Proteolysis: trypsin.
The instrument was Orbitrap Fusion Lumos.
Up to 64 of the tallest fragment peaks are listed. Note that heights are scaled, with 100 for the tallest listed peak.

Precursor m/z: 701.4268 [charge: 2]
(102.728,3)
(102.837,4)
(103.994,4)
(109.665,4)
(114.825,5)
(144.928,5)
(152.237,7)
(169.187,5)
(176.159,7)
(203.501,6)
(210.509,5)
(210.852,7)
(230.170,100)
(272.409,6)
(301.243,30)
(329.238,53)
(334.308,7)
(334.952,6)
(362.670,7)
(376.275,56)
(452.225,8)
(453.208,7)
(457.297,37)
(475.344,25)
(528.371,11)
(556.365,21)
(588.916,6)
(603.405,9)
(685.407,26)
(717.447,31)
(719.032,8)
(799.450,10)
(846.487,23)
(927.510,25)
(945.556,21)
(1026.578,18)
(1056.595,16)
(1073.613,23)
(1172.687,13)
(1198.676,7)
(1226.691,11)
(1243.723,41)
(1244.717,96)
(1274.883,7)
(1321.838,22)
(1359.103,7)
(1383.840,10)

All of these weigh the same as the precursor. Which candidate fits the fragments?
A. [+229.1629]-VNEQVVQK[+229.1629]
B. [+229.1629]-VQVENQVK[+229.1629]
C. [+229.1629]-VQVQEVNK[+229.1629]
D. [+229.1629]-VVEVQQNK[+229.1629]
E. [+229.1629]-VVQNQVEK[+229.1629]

B; [+229.1629]-VQVENQVK[+229.1629]. Count the b and y ions that match: 6 for A, 14 for B, 8 for C, 4 for D and 6 for E.

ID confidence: confident
Peak identities:
- tag ion, 230.170
- a(1), 301.243
- b(1), 329.238
- y(1), 376.275
- b(2), 457.297
- y(2), 475.344
- a(3), 528.371
- b(3), 556.365
- y(3), 603.405
- b(4), 685.407
- y(4), 717.447
- b(5), 799.450
- y(5), 846.487
- b(6), 927.510
- y(6), 945.556
- b(7), 1026.578
- y(7)-NH3, 1056.595
- y(7), 1073.613